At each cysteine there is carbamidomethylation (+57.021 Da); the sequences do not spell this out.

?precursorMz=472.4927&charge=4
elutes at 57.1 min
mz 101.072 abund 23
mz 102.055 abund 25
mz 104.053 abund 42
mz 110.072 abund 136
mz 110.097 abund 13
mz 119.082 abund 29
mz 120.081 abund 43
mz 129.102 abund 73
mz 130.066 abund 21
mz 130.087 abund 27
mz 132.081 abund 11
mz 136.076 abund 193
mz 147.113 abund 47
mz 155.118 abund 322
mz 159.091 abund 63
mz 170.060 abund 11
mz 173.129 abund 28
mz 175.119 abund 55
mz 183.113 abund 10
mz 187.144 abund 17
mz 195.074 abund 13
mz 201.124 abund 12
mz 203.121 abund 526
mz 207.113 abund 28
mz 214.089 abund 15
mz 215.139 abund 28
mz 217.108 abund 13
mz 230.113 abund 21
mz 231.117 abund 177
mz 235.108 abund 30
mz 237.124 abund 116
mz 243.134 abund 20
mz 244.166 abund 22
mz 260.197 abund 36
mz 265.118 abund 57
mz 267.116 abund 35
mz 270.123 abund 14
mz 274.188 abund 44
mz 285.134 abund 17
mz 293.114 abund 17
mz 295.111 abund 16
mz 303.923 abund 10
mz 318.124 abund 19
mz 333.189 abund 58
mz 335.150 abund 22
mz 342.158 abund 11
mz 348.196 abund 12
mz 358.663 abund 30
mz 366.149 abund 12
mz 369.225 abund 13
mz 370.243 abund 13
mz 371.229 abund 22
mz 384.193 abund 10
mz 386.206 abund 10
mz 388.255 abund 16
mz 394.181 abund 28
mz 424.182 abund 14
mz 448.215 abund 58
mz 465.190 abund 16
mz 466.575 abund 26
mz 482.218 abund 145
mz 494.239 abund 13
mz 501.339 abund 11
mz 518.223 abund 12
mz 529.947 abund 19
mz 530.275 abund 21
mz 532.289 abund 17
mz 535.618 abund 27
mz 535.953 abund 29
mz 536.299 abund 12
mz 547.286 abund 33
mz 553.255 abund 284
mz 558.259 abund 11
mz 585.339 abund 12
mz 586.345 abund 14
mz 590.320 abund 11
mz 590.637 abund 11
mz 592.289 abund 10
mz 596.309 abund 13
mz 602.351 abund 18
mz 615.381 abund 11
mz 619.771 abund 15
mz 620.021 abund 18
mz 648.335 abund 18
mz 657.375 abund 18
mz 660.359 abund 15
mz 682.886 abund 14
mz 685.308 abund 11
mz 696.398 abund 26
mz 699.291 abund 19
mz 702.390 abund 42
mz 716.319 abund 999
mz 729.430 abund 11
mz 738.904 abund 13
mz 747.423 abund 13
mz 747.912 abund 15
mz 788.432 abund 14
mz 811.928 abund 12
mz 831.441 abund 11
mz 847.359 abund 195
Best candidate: TYEEGLKHEANNLQLK, probability 90%
Formula: C82H131N23O28
Precursor mass error: -6.2 ppm
Intensity explained: 17%
Bonds covered: 8 of 15
Protein: Stress-induced-phosphoprotein 1 (Stip1, Q60864)
Residues: 94-109
Organism: Mus musculus
Fragment annotation: imm. Y 136.08; imm. H 110.07; a2+ 237.12; y1-H2O+ 129.10; b2+ 265.12; y1+ 147.11; y2+ 260.20; y1-NH3+ 130.09; imm. E 102.06; imm. Q 101.07; y3-NH3+ 371.23; y3+ 388.26; y12++ 682.89; y3-H2O+ 370.24; y14++ 811.93; y6+ 729.43; y4+ 501.34; b12-NH3++ 685.31; y5+ 615.38

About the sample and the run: Taxon: Mus musculus. Recorded for this sample: genotype: wild type; health: healthy. Peptides were produced with trypsin as the protease. The instrument was Q Exactive HF-X, and the fragmentation method was HCD.